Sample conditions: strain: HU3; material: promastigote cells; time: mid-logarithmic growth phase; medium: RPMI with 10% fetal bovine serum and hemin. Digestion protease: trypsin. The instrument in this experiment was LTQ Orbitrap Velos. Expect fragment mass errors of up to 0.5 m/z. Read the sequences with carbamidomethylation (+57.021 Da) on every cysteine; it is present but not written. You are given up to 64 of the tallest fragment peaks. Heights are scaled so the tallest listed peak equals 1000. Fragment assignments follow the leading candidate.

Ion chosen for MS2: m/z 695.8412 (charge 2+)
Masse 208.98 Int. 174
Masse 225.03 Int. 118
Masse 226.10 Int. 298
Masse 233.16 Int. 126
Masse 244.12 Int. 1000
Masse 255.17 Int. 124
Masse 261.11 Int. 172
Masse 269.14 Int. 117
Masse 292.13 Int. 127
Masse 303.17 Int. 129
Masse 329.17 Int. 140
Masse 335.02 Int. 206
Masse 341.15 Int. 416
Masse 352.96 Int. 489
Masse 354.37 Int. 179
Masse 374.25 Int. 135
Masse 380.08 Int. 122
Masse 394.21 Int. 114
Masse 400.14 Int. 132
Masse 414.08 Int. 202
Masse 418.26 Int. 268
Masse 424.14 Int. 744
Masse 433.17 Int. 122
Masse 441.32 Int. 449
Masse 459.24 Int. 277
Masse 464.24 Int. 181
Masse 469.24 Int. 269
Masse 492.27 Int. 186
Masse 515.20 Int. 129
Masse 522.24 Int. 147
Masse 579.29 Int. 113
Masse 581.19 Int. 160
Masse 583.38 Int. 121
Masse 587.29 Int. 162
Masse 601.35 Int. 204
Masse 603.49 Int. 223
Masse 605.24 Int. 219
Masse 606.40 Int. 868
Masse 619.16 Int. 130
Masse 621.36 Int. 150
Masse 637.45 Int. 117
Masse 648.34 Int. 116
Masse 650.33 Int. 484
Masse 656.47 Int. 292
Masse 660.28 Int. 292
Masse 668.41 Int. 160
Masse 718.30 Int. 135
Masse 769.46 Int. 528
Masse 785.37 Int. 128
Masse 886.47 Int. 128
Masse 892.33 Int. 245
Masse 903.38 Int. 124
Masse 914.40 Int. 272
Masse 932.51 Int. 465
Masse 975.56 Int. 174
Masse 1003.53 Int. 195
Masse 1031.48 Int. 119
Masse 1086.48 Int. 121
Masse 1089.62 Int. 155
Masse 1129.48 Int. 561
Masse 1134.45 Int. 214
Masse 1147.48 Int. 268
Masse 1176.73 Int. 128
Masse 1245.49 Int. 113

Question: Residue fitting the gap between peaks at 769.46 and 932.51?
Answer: Taking the difference yields 163.05, in agreement with tyrosine (Y), residue mass 163.06.

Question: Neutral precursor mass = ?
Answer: 1389.668 Da, calculated as (m/z − 1.00728) × 2.

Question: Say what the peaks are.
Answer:
ion	m/z
y5	606.40
y6	769.46
y7	932.51
y8	1003.53
b7	785.37
b10	1147.48
y3-H2O	354.37
b2-H2O	226.10
b6-NH3	605.24
b8-H2O	914.40
b10-H2O	1129.48
b2 or y2	244.12
y4-H2O or b5-H2O	441.32
b5 or y4	459.24

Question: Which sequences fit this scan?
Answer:
* QDGSAYYFSKPK: 99%

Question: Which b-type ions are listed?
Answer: b7 and b10.

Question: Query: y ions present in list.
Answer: y5, y6, y7 and y8.

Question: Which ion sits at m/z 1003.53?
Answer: m/z 1003.53, ion y8, the last 8 residues (AYYFSKPK), charge 1+.